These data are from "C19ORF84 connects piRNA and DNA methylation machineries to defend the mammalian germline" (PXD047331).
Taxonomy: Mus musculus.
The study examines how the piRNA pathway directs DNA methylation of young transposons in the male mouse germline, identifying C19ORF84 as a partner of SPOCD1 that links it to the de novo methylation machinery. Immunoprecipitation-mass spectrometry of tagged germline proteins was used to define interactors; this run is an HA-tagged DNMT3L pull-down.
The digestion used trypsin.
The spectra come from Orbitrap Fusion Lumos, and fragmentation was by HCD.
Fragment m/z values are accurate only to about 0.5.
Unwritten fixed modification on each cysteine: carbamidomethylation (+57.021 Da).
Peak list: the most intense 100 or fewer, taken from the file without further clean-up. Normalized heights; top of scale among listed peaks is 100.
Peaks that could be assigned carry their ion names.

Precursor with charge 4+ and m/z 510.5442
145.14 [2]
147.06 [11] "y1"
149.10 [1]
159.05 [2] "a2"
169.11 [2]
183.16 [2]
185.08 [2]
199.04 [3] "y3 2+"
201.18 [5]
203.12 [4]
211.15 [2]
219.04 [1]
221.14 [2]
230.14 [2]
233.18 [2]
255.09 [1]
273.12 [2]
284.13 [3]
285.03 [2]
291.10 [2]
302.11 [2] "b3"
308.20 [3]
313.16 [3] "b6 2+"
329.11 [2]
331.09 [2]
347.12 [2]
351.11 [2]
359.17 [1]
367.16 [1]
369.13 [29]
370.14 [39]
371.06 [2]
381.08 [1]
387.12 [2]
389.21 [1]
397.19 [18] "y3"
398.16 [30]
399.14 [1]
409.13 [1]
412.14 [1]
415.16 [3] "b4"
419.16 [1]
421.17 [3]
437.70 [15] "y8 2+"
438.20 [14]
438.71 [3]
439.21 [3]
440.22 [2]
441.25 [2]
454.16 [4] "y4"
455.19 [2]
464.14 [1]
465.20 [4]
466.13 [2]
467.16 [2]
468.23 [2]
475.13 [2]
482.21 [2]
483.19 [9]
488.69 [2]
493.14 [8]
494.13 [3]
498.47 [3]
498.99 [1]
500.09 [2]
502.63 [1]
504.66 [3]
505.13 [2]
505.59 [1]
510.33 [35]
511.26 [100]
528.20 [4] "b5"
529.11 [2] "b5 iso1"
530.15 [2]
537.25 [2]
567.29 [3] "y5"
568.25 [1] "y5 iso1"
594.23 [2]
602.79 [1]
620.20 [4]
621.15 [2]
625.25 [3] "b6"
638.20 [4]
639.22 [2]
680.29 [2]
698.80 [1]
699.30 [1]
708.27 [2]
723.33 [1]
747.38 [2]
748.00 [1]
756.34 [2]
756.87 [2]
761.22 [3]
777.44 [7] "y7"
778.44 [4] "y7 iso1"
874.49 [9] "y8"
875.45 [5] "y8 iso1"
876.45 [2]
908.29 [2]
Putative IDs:
  EGDIIPPLTGATPPLIGHLK (99%)
Modifications: none
Bond coverage: 10 of 19
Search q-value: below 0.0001
Observed mass: 2038.148 Da